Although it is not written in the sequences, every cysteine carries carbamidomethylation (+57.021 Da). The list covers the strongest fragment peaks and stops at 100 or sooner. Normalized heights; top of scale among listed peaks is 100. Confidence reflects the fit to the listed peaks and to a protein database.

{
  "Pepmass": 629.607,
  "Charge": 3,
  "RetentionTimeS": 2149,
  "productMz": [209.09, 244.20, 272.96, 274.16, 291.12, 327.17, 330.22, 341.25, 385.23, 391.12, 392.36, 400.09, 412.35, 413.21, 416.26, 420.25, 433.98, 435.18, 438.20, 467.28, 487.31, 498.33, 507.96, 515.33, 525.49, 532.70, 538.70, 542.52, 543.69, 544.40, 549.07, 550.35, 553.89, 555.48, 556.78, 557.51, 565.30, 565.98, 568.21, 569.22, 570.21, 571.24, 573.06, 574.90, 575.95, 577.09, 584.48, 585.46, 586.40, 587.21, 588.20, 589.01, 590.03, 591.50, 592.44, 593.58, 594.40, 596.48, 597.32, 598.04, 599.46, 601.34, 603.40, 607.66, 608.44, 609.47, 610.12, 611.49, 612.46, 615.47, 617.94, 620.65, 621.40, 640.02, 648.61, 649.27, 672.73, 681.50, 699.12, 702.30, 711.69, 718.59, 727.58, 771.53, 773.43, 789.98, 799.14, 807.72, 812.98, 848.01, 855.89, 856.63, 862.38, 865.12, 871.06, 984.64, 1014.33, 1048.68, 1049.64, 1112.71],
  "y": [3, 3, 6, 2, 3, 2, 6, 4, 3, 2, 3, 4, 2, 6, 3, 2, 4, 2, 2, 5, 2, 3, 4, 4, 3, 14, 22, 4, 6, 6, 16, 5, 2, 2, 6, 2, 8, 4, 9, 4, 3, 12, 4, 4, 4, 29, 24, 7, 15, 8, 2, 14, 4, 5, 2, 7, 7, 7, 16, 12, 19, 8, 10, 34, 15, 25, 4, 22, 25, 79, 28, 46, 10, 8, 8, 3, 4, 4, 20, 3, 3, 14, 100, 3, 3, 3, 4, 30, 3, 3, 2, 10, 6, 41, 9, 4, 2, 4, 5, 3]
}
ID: (+43.01)-DDCGTQAYHDHGIVQK, probability 80%
Observed mass: 1885.799 Da
Fragment ions:
y13(2+) 727.58
y15(2+) 865.12
y14(2+) 807.72
y15(3+) 577.09
y10(2+) 584.48
y14(3+) or b14(3+) 538.70
y12(2+) 699.12
y9(2+) 549.07
y13-H2O(2+) 718.59
b15(2+) 871.06
y5 544.40
y6 681.50
b3 433.98
y4 487.31

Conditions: The biological source of the sample is Bacillus subtilis subsp. subtilis str. 168. The sample: strain: 168 trp+; material: cells; extract: Lys-C digest; method: LTQ Orbitrap Elite, CID. The data were collected using CID fragmentation. Fragment m/z values are accurate only to about 0.5.